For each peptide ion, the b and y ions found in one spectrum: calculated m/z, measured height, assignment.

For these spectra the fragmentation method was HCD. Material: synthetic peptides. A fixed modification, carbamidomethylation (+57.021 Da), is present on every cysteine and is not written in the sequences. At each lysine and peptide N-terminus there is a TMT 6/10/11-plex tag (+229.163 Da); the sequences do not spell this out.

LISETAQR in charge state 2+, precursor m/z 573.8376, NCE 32
175.119 100 y1
303.178 4 y2
343.254 61 b1
456.338 26 b2
475.262 39 y4
604.305 6 y5
672.413 41 b4
691.337 29 y6
773.461 37 b5
804.421 51 y7
844.498 40 b6
972.556 36 b7

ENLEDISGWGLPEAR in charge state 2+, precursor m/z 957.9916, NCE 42
175.119 73 y1
246.156 100 y2
359.213 67 b1
375.199 3 y3
472.251 34 y4
473.256 75 b2
585.336 7 y5
586.340 23 b3
642.357 11 y6
715.382 18 b4
828.436 4 y7
830.409 64 b5
885.458 7 y8
943.493 9 b6
972.490 9 y9
1030.525 6 b7
1085.574 23 y10
1087.547 13 b8
1200.601 6 y11
1273.626 2 b9
1329.643 2 y12
1330.648 8 b10
1442.727 1 y13
1443.732 3 b11
1556.770 2 y14

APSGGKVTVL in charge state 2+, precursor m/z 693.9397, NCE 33
231.170 3 y2
301.207 100 b1
398.260 2 b2
478.800 9 b6²⁺
485.292 2 b3
528.334 22 b7²⁺
542.314 1 b4
543.840 21 y9²⁺
578.858 38 b8²⁺
628.392 55 b9²⁺
902.587 3 y7
956.593 1 b6
989.619 2 y8
1086.672 35 y9

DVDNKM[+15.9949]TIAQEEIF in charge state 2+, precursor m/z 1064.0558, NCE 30
166.086 1 y1
279.170 1 y2
345.197 11 b1
444.266 4 b2
559.292 33 b3
639.842 8 b7²⁺
673.335 3 b4
696.384 19 b8²⁺
731.902 17 b9²⁺
736.351 1 y6
795.932 25 b10²⁺
860.453 35 b11²⁺
924.974 100 b12²⁺
981.516 50 b13²⁺
1030.593 3 b5
1278.676 3 b7
1391.760 4 b8
1462.798 1 b9
1568.819 3 y11